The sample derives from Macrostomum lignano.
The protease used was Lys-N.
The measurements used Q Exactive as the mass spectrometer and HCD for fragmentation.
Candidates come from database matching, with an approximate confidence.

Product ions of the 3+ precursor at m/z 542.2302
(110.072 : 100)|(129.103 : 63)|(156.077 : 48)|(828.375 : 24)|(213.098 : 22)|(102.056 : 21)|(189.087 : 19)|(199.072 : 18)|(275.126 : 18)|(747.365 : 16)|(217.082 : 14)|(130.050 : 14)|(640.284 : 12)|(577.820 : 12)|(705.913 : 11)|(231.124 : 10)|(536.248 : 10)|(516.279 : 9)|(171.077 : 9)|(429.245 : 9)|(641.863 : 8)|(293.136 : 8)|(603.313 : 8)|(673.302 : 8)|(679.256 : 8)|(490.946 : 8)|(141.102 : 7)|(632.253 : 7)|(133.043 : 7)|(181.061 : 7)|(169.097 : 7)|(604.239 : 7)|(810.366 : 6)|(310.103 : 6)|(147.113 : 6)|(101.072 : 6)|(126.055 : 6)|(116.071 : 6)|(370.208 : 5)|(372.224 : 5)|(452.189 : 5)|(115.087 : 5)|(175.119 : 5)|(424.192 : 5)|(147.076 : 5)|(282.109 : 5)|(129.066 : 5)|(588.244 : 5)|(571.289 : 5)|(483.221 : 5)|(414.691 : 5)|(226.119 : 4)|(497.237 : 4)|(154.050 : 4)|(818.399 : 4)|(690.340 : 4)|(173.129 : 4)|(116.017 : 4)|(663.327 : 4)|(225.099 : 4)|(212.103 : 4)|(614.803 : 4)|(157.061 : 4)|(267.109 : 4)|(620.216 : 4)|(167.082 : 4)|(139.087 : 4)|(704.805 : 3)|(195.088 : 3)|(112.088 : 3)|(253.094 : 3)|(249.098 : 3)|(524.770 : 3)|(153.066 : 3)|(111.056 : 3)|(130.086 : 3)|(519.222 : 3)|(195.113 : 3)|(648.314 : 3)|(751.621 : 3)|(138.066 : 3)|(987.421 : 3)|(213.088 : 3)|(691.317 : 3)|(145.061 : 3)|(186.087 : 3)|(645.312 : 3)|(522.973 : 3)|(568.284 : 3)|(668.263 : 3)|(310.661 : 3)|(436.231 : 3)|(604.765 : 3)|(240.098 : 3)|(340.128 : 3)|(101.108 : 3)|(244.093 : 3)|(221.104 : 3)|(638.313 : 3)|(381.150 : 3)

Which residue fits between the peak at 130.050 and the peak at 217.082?
The spacing comes out at 87.032. That corresponds to serine (S), residue mass 87.032.

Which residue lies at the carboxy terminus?
Histidine, written H.

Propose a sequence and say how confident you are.
(ac)-SSEANEHPVSHDHH [very strong]

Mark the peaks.
156.077: y1; 293.136: y2; 632.253: y5; 828.375: y7; 414.691: y7(2+); 483.221: y8(2+); 604.765: y10(2+); 640.284: y11(2+); 704.805: y12(2+); 130.050: b1; 217.082: b2; 138.066: y1-H2O; 275.126: y2-H2O; 810.366: y7-H2O; 199.072: b2-H2O; 102.056: a1; 189.087: a2; 340.128: internal SHD; 381.150: internal NEH; 452.189: internal ANEH; 536.248: internal PVSHD; 673.302: internal PVSHDH; 110.072: H immonium

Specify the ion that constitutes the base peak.
Assignment for m/z 110.072: H immonium, i.e. the immonium ion of histidine.

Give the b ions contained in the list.
b1 and b2.

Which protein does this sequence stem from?
GB1/RHD3-type G domain-containing protein (BOX15_Mlig015865g1, A0A267FL92), residues 26 to 39 (not unique: other genes encoding it, 5).